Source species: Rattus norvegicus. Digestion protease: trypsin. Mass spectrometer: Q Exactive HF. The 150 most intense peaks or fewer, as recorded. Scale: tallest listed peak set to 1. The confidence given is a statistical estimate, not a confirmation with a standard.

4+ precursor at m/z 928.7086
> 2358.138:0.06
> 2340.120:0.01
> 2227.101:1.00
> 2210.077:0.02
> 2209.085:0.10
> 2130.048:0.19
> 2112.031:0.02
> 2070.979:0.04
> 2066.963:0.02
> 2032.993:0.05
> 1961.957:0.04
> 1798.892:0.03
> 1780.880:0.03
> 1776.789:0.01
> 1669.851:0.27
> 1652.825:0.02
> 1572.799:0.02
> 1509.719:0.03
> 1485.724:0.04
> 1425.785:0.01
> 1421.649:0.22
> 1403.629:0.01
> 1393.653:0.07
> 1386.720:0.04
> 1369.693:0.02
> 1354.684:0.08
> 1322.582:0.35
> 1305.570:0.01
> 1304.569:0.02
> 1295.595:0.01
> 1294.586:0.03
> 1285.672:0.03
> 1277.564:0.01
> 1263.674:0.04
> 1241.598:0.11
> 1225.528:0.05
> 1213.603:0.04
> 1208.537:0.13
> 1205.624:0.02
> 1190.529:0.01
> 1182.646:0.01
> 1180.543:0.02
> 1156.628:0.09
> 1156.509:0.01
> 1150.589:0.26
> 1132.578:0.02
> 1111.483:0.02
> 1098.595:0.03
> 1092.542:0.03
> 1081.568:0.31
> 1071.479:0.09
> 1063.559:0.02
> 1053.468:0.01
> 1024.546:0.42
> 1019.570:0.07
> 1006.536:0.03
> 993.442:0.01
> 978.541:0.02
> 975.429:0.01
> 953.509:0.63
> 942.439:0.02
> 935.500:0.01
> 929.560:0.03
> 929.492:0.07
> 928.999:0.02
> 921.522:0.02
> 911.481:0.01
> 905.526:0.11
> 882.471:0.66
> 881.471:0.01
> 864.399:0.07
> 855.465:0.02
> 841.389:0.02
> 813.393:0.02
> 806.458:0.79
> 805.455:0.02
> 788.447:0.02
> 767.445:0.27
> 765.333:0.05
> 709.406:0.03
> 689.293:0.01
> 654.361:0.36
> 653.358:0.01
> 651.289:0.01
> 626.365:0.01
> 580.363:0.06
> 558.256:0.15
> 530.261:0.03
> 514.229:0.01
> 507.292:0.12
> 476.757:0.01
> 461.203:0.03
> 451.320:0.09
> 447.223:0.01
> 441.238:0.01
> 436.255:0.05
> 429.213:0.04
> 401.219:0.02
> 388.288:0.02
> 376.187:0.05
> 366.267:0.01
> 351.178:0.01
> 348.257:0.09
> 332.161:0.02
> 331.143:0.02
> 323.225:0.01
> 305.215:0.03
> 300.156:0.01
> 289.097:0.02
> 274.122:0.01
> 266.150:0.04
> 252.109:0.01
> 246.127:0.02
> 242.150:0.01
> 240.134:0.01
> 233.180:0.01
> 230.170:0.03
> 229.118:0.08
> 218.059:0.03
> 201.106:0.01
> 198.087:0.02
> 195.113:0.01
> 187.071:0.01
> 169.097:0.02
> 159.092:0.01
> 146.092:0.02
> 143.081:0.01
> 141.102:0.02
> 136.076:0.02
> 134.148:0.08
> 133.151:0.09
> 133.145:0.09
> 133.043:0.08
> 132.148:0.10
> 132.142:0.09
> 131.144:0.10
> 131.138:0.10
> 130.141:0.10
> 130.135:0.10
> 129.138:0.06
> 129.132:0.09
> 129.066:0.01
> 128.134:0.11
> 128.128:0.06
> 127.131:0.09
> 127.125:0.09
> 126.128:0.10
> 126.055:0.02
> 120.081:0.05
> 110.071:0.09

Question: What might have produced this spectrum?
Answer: [TMTpro]-MAFLDAAGC[Carbamidomethyl]LMPPAYEPWTEHNVPEEK[TMTpro] - confident, 99%

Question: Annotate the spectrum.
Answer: 110.071 immonium H, 120.081 immonium F, 126.128 tag reporter, 127.125 tag reporter, 127.131 tag reporter, 128.128 tag reporter, 128.134 tag reporter, 129.066 AG internal, 129.132 tag reporter, 129.138 tag reporter, 130.135 tag reporter, 130.141 tag reporter, 131.138 tag reporter, 131.144 tag reporter, 132.142 tag reporter, 132.148 tag reporter, 133.043 immonium C(cam), 133.145 tag reporter, 133.151 tag reporter, 134.148 tag reporter, 136.076 immonium Y, 141.102 PA-CO internal, 143.081 AA internal, 159.092 immonium W, 169.097 PA internal, 187.071 DA internal, 195.113 PP internal, 218.059 GC[Carbamidomethyl] internal, 229.118 LD internal, 246.127 C[Carbamidomethyl]L-CO internal, 252.109 HN internal, 266.150 PPA internal, 274.122 C[Carbamidomethyl]L internal, 289.097 AGC[Carbamidomethyl] internal, 300.156 LDA internal, 305.215 intact tag, 331.143 GC[Carbamidomethyl]L internal, 332.161 PAY internal, 351.178 HNV internal, 376.187 FLD internal, 429.213 PPAY internal, 436.255 b1, 447.223 AFLD internal, 451.320 y1, 461.203 PAYE internal, 507.292 b2, 514.229 EPWT internal, 558.256 PPAYE internal, 580.363 y2, 626.365 a3, 651.289 PWTEH internal, 654.361 b3, 709.406 y3, 765.333 PWTEHN internal, 767.445 b4, 788.447 y4-H2O, 806.458 y4, 882.471 b5, 905.526 y5, 935.500 b6-H2O, 953.509 b6, 1006.536 b7-H2O, 1019.570 y6, 1024.546 b7, 1063.559 b8-H2O, 1081.568 b8, 1156.628 y7, 1213.603 a9, 1241.598 b9, 1285.672 y8, 1354.684 b10, 1369.693 y9-NH3, 1386.720 y9, 1485.724 b11, 1572.799 y10, 1652.825 y11-NH3, 1669.851 y11, 1780.880 y12-H2O, 1798.892 y12, 1961.957 y13, 2032.993 y14, 2112.031 y15-H2O, 2130.048 y15, 2209.085 y16-H2O, 2210.077 y16-H2O+i, 2227.101 y16, 2340.120 y17-H2O, 2358.138 y17

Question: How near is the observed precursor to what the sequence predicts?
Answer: Against the calculated m/z of 928.7090, the error is -0.4 ppm.

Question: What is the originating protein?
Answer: Syntaxin-binding protein 5 (Stxbp5, Q9WU70), residues 862 to 888.